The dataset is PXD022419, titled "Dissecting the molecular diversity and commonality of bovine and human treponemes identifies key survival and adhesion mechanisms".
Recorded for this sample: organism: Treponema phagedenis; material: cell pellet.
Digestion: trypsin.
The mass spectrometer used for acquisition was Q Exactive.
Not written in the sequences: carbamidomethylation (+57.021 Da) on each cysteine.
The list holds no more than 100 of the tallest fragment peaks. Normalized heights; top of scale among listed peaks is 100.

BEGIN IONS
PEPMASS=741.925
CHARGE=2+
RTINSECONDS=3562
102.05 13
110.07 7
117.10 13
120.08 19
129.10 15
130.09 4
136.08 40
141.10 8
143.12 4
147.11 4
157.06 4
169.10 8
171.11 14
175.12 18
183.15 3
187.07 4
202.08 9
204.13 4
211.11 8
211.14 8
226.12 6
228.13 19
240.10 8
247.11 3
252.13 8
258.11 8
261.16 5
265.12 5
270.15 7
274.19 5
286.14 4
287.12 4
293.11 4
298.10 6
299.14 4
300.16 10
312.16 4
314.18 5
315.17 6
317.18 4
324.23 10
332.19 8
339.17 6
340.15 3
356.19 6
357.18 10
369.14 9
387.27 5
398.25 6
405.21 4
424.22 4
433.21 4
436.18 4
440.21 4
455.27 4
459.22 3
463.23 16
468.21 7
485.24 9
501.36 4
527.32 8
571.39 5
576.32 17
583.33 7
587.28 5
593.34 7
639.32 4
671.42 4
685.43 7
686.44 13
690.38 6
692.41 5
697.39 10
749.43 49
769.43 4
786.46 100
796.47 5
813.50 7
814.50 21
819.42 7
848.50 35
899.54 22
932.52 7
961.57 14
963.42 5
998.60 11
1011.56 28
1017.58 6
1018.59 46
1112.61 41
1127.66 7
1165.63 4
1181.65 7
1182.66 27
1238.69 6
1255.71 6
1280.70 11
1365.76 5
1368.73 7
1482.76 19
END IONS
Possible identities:
1) VQQEVIPLLMQGK	99%
Modifications: none
Calculated monoisotopic mass: 1481.8276 Da
Intensity explained: 33%
Backbone bonds with an ion: 10 of 12
From protein: DEAD/DEAH box helicase (FUT82_06630, A0A0B7GQG5)
Protein positions: 28-40
Precursor neutral mass: 1481.835 Da
Order not fixed by the main ion series: V1-Q2, P7-L8
Marked peaks: 786.46 y7, 899.54 y8, 228.13 b2, 576.32 y5, 463.23 y4, 129.10 y1-H2O, 102.05 E immonium, 998.60 y9, 697.39 b6, 357.18 internal-QEV, 324.23 internal-IPL, 485.24 b4, 211.11 b2-NH3, 332.19 y3, 468.21 b4-NH3, 583.33 internal-PLLMQ, 1127.66 y10, 339.17 b3-NH3, 356.19 b3, 315.17 y3-NH3, 1238.69 y11-NH3, 1255.71 y11, 314.18 y3-H2O, 1365.76 y12-H2O, 204.13 y2, 147.11 y1, 769.43 y7-NH3, 455.27 internal-PLLM, 130.09 y1-NH3